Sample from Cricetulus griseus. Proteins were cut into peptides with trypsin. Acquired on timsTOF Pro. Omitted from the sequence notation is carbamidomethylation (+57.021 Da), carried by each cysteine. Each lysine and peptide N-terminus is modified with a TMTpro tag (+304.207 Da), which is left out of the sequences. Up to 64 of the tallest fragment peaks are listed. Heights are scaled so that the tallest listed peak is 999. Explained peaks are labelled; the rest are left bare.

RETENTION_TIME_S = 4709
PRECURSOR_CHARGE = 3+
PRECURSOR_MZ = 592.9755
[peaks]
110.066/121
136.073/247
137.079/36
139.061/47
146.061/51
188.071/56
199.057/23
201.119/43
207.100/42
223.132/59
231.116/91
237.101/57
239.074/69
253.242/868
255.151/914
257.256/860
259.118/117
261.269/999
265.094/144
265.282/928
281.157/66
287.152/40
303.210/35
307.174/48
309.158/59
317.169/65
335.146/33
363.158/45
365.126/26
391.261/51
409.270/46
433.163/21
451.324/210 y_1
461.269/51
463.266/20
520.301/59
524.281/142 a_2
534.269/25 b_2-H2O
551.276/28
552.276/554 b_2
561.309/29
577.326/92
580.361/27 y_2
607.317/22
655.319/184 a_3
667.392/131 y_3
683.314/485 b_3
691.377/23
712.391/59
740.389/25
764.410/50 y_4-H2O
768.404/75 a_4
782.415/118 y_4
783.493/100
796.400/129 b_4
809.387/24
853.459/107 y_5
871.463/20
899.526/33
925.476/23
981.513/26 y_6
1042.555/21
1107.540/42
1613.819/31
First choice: SCMLQADSEK (confidence 0.99)
Formula: C61[13C]14H127N15[15N]4O25S2 | Backbone bonds with an ion: 8 of 9 | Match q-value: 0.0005 | Precursor neutral mass: 1775.905 Da